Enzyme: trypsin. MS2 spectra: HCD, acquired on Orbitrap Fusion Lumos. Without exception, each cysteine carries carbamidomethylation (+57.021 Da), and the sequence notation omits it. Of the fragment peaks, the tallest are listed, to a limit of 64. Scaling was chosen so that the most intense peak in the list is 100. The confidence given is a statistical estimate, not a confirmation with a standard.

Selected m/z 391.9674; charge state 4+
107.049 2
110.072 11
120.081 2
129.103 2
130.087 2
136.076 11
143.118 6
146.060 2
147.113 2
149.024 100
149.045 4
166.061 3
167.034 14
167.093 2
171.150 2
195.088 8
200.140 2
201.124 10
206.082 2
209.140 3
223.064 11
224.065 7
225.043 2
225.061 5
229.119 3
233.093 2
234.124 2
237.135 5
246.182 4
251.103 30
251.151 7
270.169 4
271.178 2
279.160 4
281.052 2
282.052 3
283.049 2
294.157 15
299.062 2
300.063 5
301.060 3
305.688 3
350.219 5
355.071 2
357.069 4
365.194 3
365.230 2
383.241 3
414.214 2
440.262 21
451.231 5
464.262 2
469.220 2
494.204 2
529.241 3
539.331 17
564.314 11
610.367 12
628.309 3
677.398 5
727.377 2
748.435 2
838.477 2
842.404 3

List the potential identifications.
#1 DYIHVVDLAVGHVK (prob. 0.99)

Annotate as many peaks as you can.
147.113	y1
246.182	y2
383.241	y3
440.262	y4
539.331	y5
270.169	y5 2+
610.367	y6
305.688	y6 2+
838.477	y8
529.241	b4
628.309	b5
727.377	b6
842.404	b7
129.103	y1-H2O
130.087	y1-NH3
365.230	y3-H2O
251.103	a2
294.157	VGH internal
350.219	IHV internal
365.194	AVGH internal
414.214	YIH internal
451.231	HVVD internal
110.072	immonium H
136.076	immonium Y

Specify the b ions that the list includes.
b4, b5, b6 and b7.

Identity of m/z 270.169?
That peak, m/z 270.169, is y5 2+: the last 5 residues (VGHVK), charge 2+.

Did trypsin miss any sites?
None.

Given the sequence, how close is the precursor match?
Error -0.3 ppm vs. calculated m/z 391.9675.